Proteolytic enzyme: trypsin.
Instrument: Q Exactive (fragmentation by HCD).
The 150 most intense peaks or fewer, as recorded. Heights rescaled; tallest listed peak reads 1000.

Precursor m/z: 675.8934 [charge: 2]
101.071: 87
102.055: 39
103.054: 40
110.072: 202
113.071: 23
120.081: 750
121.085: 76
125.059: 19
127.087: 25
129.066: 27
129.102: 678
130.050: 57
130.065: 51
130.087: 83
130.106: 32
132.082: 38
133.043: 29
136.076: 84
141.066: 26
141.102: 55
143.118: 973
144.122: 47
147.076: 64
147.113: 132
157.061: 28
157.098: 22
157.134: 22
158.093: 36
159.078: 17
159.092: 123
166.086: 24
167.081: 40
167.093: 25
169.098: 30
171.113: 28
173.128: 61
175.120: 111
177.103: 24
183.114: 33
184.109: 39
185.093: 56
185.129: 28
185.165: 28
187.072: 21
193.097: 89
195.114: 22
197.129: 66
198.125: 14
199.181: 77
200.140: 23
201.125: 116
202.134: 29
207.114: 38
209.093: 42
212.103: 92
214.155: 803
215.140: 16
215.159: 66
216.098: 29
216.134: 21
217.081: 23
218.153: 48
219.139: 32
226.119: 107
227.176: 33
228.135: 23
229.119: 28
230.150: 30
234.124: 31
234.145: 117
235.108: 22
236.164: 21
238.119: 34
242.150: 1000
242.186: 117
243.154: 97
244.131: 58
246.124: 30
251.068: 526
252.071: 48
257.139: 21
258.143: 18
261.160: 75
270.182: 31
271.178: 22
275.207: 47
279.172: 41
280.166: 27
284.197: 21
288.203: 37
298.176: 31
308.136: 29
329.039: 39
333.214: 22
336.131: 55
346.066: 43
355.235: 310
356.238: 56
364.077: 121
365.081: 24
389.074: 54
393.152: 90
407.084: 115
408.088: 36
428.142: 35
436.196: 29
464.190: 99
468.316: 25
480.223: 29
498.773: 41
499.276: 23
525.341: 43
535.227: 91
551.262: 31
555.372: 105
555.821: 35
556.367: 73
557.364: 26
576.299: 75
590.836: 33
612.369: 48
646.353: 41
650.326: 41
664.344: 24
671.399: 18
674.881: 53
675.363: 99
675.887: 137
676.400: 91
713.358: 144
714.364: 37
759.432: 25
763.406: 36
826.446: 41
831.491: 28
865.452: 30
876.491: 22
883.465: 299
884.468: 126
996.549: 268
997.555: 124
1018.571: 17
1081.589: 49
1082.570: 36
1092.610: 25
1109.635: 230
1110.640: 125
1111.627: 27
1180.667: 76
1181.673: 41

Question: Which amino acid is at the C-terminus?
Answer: Lysine [K].

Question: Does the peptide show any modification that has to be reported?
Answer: Yes - carbamidomethylation on the N-terminus.

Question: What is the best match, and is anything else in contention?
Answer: [Carbamidomethyl]-LAILGIHNEVSK, probability 85%; else something unlisted, probability 15%

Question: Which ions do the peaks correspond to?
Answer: y1 +K at 147.113 | y2 +S at 234.145 | y3 +V at 333.214 | y5 +NE at 576.299 | y6 +H at 713.358 | y7 +I at 826.446 | y8 +G at 883.465 | y9 +L at 996.549 | y9^2+ at 498.773 | y10 +I at 1109.635 | y11 +A at 1180.667 | y11^2+ at 590.836 | b1 +[Carbamidomethyl]-L at 171.113 | b2 +A at 242.150 | b3 +I at 355.235 | b4 +L at 468.316 | b5 +G at 525.341 | b9 at 1018.571 | y1-18 at 129.102 | y1-17 at 130.087 | y2-18 at 216.134 | y8-18 at 865.452 | y10-17 at 1092.610 | a1 at 143.118 | a2 at 214.155 | int(AI-28) at 157.134 | int(AI) at 185.129 | int(IL-28) at 199.181 | int(EV-28) at 201.125 | int(IL) at 227.176 | int(EV) at 229.119 | int(ILG) at 284.197 | int(HNEV) at 480.223 | imm(E) at 102.055 | imm(H) at 110.072 | a1 13C at 144.122 | a2 13C at 215.159 | b2 13C at 243.154 | b3 13C at 356.238 | y9^2+ 13C at 499.276 | y6 13C at 714.364 | y8 13C at 884.468 | y9 13C at 997.555 | y10 13C at 1110.640 | y11 13C at 1181.673

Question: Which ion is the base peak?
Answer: The ion at m/z 242.150 is b2, corresponding to the first 2 residues (LA), charge 1+.

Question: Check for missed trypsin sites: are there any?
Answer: None present.

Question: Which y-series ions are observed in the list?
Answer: y1, y2, y3, y5, y6, y7, y8, y9, y10 and y11.